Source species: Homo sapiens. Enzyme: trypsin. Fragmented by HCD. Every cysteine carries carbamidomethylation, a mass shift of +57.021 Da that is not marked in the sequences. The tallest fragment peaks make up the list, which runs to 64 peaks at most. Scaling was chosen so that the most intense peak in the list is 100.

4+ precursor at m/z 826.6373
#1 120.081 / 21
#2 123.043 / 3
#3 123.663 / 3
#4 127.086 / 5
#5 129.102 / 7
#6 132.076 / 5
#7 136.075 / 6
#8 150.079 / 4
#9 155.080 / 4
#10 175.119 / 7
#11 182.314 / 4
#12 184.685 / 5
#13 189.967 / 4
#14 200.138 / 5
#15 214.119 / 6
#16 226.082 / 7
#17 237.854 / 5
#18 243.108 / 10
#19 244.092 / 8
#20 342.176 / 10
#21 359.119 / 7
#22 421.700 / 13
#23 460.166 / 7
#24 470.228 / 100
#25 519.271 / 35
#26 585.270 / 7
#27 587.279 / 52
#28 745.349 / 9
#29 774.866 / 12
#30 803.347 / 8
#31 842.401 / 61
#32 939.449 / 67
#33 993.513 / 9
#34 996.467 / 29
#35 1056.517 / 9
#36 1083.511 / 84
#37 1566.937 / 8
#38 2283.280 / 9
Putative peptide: NQDEINKNVMSAFGLTDDQVSGPPSAPAEDR at M+1
Probability: 90%
Monoisotopic mass: 3301.5157 Da | Cleavages seen: 9 of 30 | Protein: Protein TFG (TFG, Q92734) | Position in protein: 173-203 | Species: Homo sapiens | Order not shown by the fragments: N1-Q2, D3-K7, N8-G14, L15-V20, S25-A26, P27-D30
Ion assignments:
#1 120.081 / 21 = imm(F)
#2 123.043 / 3 = ?
#3 123.663 / 3 = ?
#4 127.086 / 5 = GP-CO internal
#5 129.102 / 7 = ?
#6 132.076 / 5 = ?
#7 136.075 / 6 = ?
#8 150.079 / 4 = ?
#9 155.080 / 4 = GP internal
#10 175.119 / 7 = y1
#11 182.314 / 4 = ?
#12 184.685 / 5 = ?
#13 189.967 / 4 = ?
#14 200.138 / 5 = ?
#15 214.119 / 6 = NV internal
#16 226.082 / 7 = b2-NH3
#17 237.854 / 5 = ?
#18 243.108 / 10 = b2
#19 244.092 / 8 = QD internal
#20 342.176 / 10 = ?
#21 359.119 / 7 = DDQ internal
#22 421.700 / 13 = b7++
#23 460.166 / 7 = TDDQ internal
#24 470.228 / 100 = y9++
#25 519.271 / 35 = ?
#26 585.270 / 7 = b10-NH3++
#27 587.279 / 52 = y5
#28 745.349 / 9 = y7
#29 774.866 / 12 = b14++
#30 803.347 / 8 = ?
#31 842.401 / 61 = b7
#32 939.449 / 67 = y9
#33 993.513 / 9 = ?
#34 996.467 / 29 = y10
#35 1056.517 / 9 = ?
#36 1083.511 / 84 = y11
#37 1566.937 / 8 = ?
#38 2283.280 / 9 = ?